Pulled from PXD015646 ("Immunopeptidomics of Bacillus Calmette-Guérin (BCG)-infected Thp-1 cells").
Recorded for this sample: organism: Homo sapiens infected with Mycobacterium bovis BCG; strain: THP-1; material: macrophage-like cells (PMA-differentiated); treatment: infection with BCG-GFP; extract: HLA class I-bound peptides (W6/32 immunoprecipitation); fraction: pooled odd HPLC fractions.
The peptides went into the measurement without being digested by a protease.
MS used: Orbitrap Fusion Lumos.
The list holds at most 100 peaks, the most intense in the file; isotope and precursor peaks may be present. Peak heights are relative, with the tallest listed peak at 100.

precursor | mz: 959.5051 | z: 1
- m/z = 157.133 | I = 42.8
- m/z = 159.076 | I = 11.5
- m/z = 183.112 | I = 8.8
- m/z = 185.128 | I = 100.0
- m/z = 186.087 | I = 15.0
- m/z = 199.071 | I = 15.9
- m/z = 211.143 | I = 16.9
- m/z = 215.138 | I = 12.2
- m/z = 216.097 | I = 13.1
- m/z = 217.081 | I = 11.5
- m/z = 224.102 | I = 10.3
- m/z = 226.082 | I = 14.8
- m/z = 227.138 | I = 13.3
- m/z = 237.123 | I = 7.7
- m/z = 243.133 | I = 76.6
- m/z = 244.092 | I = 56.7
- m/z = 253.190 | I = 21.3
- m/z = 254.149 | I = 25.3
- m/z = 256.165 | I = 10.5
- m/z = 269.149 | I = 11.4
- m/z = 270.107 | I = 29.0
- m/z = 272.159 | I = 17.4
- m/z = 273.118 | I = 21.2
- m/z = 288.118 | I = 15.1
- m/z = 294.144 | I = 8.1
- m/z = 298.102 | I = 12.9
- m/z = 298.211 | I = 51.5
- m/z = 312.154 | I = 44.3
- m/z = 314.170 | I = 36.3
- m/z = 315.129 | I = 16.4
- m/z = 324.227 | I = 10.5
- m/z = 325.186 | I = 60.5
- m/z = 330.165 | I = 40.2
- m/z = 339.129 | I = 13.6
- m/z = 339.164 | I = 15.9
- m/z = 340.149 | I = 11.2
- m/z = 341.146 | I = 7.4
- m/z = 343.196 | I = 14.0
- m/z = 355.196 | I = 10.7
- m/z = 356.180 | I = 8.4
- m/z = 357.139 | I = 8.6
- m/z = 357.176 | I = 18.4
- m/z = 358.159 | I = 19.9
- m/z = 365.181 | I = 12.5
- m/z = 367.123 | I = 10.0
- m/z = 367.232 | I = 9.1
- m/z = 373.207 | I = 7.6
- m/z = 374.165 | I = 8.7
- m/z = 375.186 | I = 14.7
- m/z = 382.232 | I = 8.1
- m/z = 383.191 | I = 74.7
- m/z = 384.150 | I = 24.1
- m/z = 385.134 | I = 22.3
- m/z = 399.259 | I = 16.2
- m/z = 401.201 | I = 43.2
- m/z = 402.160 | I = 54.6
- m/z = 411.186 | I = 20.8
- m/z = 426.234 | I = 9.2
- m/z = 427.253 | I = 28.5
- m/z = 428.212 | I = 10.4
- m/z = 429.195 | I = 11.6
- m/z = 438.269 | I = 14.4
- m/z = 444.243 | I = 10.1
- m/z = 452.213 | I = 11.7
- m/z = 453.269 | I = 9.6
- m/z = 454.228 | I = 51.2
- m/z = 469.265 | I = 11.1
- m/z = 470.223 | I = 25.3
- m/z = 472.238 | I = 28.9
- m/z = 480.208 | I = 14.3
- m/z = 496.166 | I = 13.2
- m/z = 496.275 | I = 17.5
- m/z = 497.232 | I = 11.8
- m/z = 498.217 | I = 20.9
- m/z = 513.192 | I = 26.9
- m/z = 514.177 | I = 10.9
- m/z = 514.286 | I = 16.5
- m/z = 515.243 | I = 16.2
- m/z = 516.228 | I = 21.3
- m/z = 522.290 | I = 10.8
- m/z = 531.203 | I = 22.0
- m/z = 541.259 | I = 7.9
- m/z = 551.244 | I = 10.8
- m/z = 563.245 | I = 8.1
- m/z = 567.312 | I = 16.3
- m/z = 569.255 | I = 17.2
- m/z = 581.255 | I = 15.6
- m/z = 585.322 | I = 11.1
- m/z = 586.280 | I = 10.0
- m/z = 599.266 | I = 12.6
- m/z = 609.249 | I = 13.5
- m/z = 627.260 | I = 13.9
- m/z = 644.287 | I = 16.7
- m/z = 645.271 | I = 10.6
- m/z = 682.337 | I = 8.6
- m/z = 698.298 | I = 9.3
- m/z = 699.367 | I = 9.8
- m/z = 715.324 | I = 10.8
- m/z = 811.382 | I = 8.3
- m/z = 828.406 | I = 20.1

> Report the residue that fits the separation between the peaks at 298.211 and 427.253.
The observed gap, 129.042, agrees with the residue mass of glutamate (E), 129.043.

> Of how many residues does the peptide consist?
Residue count: 9.

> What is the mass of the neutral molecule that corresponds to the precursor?
958.498 Da, which is the difference m/z − 1.00728 multiplied by 1.

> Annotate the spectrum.
375.186: y3
185.128: b2
298.211: b3
427.253: b4
514.286: b5
585.322: b6
699.367: b7
828.406: b8
243.133: y2-H2O
357.176: y3-H2O
428.212: y4-H2O
429.195: y4-NH3
515.243: y5-H2O
516.228: y5-NH3
644.287: y6-H2O
645.271: y6-NH3
496.275: b5-H2O
567.312: b6-H2O
682.337: b7-NH3
811.382: b8-NH3
157.133: a2
399.259: a4
270.107: internal ESA-H2O
273.118: internal SAN
288.118: internal ESA
312.154: internal IES-H2O
314.170: internal AIE
315.129: internal ANE
330.165: internal IES
401.201: internal AIES
402.160: internal ESAN

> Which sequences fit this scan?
{"LAIESANEL": "99%"}

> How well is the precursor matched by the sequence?
Error in ppm: +0.7 (calculated m/z 959.5044).